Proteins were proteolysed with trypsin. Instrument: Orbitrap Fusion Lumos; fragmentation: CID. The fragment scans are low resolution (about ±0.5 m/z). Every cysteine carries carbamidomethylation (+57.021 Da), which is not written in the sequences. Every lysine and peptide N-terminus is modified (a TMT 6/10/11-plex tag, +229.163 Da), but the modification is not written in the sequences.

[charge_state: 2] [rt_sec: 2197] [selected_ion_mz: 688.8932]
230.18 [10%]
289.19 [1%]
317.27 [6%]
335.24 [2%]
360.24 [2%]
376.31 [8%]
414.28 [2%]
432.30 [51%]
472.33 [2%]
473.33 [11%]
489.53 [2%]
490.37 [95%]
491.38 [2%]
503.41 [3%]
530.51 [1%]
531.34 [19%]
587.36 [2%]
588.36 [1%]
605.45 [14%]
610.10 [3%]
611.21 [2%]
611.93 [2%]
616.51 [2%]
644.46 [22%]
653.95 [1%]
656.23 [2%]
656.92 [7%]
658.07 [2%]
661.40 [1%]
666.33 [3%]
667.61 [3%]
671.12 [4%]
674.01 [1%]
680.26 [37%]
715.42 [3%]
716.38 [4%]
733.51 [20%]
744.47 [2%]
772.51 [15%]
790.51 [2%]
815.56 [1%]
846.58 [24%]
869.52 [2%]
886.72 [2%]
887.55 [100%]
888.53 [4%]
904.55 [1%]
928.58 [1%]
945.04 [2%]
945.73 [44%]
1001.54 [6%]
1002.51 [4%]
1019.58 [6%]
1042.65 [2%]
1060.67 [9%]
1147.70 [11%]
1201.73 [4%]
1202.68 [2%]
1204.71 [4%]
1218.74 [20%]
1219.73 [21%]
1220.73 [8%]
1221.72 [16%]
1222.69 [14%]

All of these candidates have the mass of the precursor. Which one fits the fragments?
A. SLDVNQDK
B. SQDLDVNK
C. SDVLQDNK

Option C: SDVLQDNK. A count of matched b and y ions gives 9 for A, 7 for B and 16 for C.

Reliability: almost certain
Peak labels: 376.31 is y1; 490.37 is y2; 605.45 is y3; 733.51 is y4; 846.58 is y5; 945.73 is y6; 1060.67 is y7; 317.27 is b1; 432.30 is b2; 531.34 is b3; 644.46 is b4; 772.51 is b5; 887.55 is b6; 1001.54 is b7; 472.33 is y2-H2O; 715.42 is y4-H2O; 716.38 is y4-NH3; 1042.65 is y7-H2O; 414.28 is b2-H2O; 869.52 is b6-H2O; 503.41 is a3; 616.51 is a4; 744.47 is a5; 473.33 is y2-NH3 or y6++; 680.26 is p-H2O++; 491.38 is y2 13C; 888.53 is b6 13C; 1002.51 is b7 13C